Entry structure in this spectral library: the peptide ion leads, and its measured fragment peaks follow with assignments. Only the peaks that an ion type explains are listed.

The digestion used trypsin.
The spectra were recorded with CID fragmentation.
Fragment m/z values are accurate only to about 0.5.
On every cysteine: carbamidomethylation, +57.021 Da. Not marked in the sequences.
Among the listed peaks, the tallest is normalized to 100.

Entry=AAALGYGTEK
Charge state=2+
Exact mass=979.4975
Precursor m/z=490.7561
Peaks
143.1, 2 = b(2)+
214.1, 13 = b(3)+
258.3, 2 = y(2)-H2O+
299.3, 11 = a(4)+ or y(5)++
327.3, 9 = b(4)+
416.3, 5 = y(4)-H2O+
530.3, 14 = b(6)-NH3+
547.3, 6 = b(6)+
597.3, 16 = y(5)+
636.3, 2 = y(6)-H2O+
654.3, 100 = y(6)+
655.3, 6 = y(6)+ M+1
767.4, 24 = y(7)+
768.4, 2 = y(7)+ M+1
834.4, 2 = b(9)+
838.5, 26 = y(8)+
839.5, 4 = y(8)+ M+1
Match probability: 99%

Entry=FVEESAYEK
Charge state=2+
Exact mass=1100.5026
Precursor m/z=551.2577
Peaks
219.2, 21 = a(2)+
247.2, 14 = b(2)+
276.2, 2 = y(2)+
376.2, 4 = b(3)+
597.3, 11 = y(5)+
598.2, 2 = y(5)+ M+1
726.4, 19 = y(6)+
727.4, 5 = y(6)+ M+1
826.4, 5 = b(7)+
827.6, 2 = b(7)+ M+1
837.4, 5 = y(7)-H2O+
855.4, 100 = y(7)+
856.4, 23 = y(7)+ M+1
954.4, 4 = y(8)+
Match probability: 99%

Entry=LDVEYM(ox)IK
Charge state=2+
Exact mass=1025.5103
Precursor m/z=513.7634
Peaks
201.1, 10 = a(2)+
229.1, 31 = b(2)+
300.2, 9 = a(3)+
328.2, 14 = b(3)+
429.2, 5 = a(4)+
570.3, 73 = y(4)+
571.3, 10 = y(4)+ M+1
620.3, 3 = b(5)+
699.4, 81 = y(5)+
700.3, 12 = y(5)+ M+1
767.4, 3 = b(6)+
798.4, 100 = y(6)+
799.4, 18 = y(6)+ M+1
880.5, 3 = b(7)+
913.4, 21 = y(7)+
914.4, 4 = y(7)+ M+1
Match probability: 99%

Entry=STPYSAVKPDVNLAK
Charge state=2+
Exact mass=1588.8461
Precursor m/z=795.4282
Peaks
518.2, 6 = b(5)-H2O+
519.3, 3 = b(5)-H2O+ M+1
544.3, 16 = y(5)+
545.4, 5 = y(5)+ M+1
571.3, 12 = y(11)++
589.2, 4 = b(6)-H2O+
701.6, 100 = y(13)++
706.4, 3 = b(7)+
884.5, 26 = y(8)+
885.5, 8 = y(8)+ M+1
983.6, 16 = y(9)+
984.7, 5 = y(9)+ M+1
1046.5, 7 = b(10)+
1047.6, 3 = b(10)+ M+1
1054.6, 9 = y(10)+
1055.6, 4 = y(10)+ M+1
1141.7, 8 = y(11)+
1142.7, 3 = y(11)+ M+1
1372.7, 2 = b(13)+
1401.8, 3 = y(13)+
1443.7, 3 = b(14)+
1444.7, 2 = b(14)+ M+1
Match probability: 99%